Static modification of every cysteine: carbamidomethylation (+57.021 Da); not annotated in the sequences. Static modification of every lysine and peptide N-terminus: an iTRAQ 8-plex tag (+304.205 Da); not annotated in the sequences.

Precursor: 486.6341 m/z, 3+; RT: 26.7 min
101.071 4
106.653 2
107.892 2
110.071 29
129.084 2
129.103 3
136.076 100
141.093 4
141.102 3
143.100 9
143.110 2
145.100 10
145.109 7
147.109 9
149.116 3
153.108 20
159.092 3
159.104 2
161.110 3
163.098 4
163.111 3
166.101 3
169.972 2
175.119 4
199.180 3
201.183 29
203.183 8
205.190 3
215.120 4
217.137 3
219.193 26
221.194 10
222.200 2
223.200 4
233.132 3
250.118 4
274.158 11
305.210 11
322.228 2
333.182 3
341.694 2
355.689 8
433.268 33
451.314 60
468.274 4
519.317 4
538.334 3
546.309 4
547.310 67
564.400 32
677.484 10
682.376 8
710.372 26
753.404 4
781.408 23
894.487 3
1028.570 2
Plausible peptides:
1. QNYALLK - 0.99
Formula: C53[13C]14H112N16[15N]2O17
Calculated mass: 1456.8863 Da
Precursor error: -4.0 ppm
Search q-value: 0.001
Residues whose order the peaks leave open: none
Annotation: 101.071 [Q immonium], 136.076 [Y immonium], 305.210 [cleaved tag], 433.268 [b1], 451.314 [y1], 519.317 [a2], 547.310 [b2], 564.400 [y2], 677.484 [y3], 682.376 [a3], 710.372 [b3], 781.408 [b4], 894.487 [b5]

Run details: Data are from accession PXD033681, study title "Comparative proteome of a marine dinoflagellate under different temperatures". Taxon: Prorocentrum donghaiense. The study asks how temperature changes the proteome of the marine dinoflagellate Prorocentrum donghaiense. Cultures were acclimated semi-continuously at 19, 22, 25 and 28 °C, and two biological replicates per temperature were combined in one iTRAQ 8-plex set that was fractionated before LC-MS/MS. Trizol protein extraction, reduction/alkylation, trypsin digestion, C18 desalting, iTRAQ 8-plex labelling, high-pH reversed-phase fractionation, nano-LC-MS/MS on a Q Exactive. Recorded for this sample: material: cells; medium: K medium in filtered seawater (30 psu); itraq mix: 19, 22, 25 and 28 °C, two biological replicates each. Digestion: trypsin. Fragmentation: HCD; instrument: Q Exactive.